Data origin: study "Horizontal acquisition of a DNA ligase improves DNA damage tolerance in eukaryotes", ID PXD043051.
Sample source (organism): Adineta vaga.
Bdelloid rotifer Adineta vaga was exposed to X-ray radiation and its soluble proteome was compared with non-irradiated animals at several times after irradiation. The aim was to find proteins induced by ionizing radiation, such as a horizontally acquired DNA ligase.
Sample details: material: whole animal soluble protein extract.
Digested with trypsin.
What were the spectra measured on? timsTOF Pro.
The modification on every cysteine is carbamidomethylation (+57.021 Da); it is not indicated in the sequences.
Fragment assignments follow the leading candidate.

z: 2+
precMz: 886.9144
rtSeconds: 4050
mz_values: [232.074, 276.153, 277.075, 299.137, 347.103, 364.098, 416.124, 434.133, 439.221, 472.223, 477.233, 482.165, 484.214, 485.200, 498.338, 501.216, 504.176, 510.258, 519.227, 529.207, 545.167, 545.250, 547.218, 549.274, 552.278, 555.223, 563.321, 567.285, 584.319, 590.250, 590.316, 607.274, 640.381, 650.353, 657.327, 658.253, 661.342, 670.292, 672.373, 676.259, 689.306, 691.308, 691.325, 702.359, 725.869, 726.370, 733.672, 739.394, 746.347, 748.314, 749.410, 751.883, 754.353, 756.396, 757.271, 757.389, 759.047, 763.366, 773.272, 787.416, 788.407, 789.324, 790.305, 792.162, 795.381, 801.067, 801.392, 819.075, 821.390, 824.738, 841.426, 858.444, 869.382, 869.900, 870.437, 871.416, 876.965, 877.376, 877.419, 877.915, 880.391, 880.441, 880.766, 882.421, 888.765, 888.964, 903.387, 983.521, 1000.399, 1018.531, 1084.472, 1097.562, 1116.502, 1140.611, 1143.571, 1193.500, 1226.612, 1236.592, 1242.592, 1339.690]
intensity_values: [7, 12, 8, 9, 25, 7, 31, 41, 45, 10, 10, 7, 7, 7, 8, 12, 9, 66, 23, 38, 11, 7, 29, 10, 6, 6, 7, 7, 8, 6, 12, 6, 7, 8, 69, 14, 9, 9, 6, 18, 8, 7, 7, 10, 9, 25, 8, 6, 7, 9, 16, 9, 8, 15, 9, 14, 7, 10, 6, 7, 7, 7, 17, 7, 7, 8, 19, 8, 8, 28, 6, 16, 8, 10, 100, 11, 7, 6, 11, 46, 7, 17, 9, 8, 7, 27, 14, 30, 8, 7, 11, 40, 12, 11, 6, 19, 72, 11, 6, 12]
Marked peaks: 276.15 -> y2 +EK, 439.22 -> y3 +Y, 756.40 -> y6 +IFG, 870.44 -> y7 +N, 983.52 -> y8 +I, 1097.56 -> y9 +N, 1226.61 -> y10 +E, 1339.69 -> y11 +I, 232.07 -> b2 +AC, 347.10 -> b3 +D, 434.13 -> b4 +S, 547.22 -> b5 +I, 676.26 -> b6 +E, 790.31 -> b7 +N, 903.39 -> b8 +I, 661.34 -> y11-H2O^2, 416.12 -> b4-H2O, 529.21 -> b5-H2O, 658.25 -> b6-H2O, 773.27 -> b7-NH3, 1000.40 -> b9-NH3, 519.23 -> a5, 877.92 -> p-H2O^2
Peptide candidates:
1) ACDSIENINIFGYEK (0.99)
Mods: only the fixed ones | Intensity explained: 43% | Cleavages seen: 10 of 14 | From protein: Uncharacterized protein (KXQ929_LOCUS4473, A0A818MGG6) | Precursor neutral mass: 1771.814 Da | Order taken from the database: A1-C2, I10-G12, E14-K15